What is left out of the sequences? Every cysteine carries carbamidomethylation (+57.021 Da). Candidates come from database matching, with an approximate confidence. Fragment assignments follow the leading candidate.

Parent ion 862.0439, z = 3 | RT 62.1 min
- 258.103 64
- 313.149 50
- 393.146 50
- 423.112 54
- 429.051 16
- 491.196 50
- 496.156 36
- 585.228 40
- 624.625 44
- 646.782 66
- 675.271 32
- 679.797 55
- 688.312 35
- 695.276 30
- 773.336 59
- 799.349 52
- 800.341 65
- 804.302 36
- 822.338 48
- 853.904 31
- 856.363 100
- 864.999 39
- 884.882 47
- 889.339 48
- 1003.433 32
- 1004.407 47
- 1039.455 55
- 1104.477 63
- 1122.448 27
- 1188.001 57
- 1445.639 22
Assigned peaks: y12²⁺ 646.782, y7 799.349, b8-NH3 804.302, y8 856.363, y9 1003.433, y10 1104.477
Match: GTICNM(ox)GAEIGATTSTFGYDASMGR
Est. probability: 60%
Other candidates: other, probability 40%

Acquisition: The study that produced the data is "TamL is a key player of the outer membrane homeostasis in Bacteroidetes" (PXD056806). The sample was prepared from Flavobacterium johnsoniae. Conditions of this sample: medium: CYE medium. Peptides were generated by digestion with trypsin. Analysis was carried out on timsTOF Pro.